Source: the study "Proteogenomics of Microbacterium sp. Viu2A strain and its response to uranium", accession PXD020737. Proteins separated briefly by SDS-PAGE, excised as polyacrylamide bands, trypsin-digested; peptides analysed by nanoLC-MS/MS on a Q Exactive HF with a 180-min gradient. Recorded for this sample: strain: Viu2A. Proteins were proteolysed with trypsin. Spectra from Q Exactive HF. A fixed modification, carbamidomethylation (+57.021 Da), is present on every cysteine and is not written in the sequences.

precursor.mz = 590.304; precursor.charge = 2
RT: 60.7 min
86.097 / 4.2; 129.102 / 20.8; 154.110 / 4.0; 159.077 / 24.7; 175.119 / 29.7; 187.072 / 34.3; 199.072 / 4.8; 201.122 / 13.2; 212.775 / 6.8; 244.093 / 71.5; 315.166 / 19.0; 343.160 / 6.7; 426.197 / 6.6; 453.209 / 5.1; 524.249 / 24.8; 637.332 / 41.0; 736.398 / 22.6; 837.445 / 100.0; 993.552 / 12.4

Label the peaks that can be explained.
837.445 y(7)
244.093 b(3)
637.332 y(5)
187.072 b(2)
175.119 y(1)
524.249 y(4)
159.077 a(2)
736.398 y(6)
315.166 a(4)
201.122 VT internal
343.160 b(4)
426.197 b(5)-H2O
453.209 y(3)
86.097 immonium L/I

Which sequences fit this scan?
DAGVTVIAYDR (99%)

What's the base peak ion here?
Peak at m/z 837.445, assigned y(7): the last 7 residues (TVIAYDR), charge 1+.

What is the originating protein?
Sugar ABC transporter substrate-binding protein (chvE, A0ACD4B2R9, Microbacterium maritypicum), residues 125 to 135; it is shared, with other genes numbering 1.

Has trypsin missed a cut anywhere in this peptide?
No missed cleavages.

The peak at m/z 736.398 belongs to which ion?
The identity of the m/z 736.398 peak is y(6): the last 6 residues (VIAYDR), charge 1+.